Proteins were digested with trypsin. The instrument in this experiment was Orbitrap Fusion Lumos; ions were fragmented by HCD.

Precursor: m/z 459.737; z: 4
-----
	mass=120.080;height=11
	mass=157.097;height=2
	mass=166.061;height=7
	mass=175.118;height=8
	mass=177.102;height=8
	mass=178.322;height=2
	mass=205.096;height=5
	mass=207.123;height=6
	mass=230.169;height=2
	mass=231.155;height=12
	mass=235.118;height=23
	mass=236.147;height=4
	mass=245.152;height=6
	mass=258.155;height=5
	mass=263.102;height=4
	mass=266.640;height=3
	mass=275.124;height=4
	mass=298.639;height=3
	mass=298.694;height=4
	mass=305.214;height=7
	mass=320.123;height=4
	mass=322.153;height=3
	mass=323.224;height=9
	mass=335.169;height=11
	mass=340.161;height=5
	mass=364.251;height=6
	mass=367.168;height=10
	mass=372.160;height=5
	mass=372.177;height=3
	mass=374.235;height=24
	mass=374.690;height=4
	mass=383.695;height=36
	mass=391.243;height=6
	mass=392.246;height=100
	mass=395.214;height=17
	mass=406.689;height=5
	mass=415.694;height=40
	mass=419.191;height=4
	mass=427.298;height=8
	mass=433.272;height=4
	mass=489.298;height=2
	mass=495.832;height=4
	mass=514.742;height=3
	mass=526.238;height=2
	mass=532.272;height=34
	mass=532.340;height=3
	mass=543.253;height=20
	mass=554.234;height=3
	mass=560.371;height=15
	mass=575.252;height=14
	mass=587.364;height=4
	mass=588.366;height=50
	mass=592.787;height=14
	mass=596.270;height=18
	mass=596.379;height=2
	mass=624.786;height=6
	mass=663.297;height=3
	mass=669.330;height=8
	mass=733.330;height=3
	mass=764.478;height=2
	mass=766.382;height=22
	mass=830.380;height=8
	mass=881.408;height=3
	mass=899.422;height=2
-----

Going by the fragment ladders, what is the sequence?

The precursor's neutral mass is 1834.919 Da, given m/z 459.737 and charge 4+.

y series from the C-terminal end, starting value H2O + H+ (19.018):
y1 175.118: +156.100 = R
y2 322.153: +147.035 = M(+15.99)
y4 596.270: +274.117 = a mass that would fit H + H
y5 733.330: +137.060 = H
y6 830.380: +97.050 = P
Gap between the last y ion and the whole peptide (MH+): 1005.55 = a gap (residues unknown)

b fragments, read from the N-terminus, starting with one proton (1.007):
b1 392.246: +391.239 = S with the terminal +304.21
b2 489.298: +97.052 = P
b3 588.366: +99.068 = V

Given the precursor mass, the b ion at 588.366 and the y ion at 830.380 break bonds that are 418.19 apart: a gap (residues unknown)

These singly charged ions give only part of the sequence: (+304.21)-SPV<gap 418.19>PH<gap 274.117>M(+15.99)R.

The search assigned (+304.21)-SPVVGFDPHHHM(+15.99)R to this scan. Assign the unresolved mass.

The gap of 418.19 is VGFD, calculated 418.185.
The gap of 274.117 is HH, calculated 274.118.
Total: 1834.922 Da calculated, 1834.919 Da from the precursor.

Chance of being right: 99%
Ions assigned: y1 +R = 175.118; y2 +M(+15.99) = 322.153; y4 +HH = 596.270; y4^2 = 298.639; y5 +H = 733.330; y5^2 = 367.168; y6 +P = 830.380; y6^2 = 415.694; y9^2 +GFD = 575.252; y10^2 +V = 624.786; b1 +(+304.21)-S = 392.246; b2 +P = 489.298; b3 +V = 588.366; y2-CH4SO = 258.155; y3-CH4SO = 395.214; y4-CH4SO = 532.272; y4-CH4SO^2 = 266.640; y5-CH4SO = 669.330; y5-CH4SO^2 = 335.169; y6-CH4SO = 766.382; y6-CH4SO^2 = 383.695; y7-CH4SO = 881.408; y9-CH4SO^2 = 543.253; y10-CH4SO^2 = 592.787; a1 = 364.251; a3 = 560.371; internal-VG = 157.097; internal-GF-CO = 177.102; internal-GF = 205.096; internal-PH-CO = 207.123; internal-PH = 235.118; internal-FD = 263.102; internal-HH = 275.124; internal-GFD = 320.123; internal-PHH = 372.177; internal-VGFD = 419.191; imm F = 120.080; cleaved tag = 305.214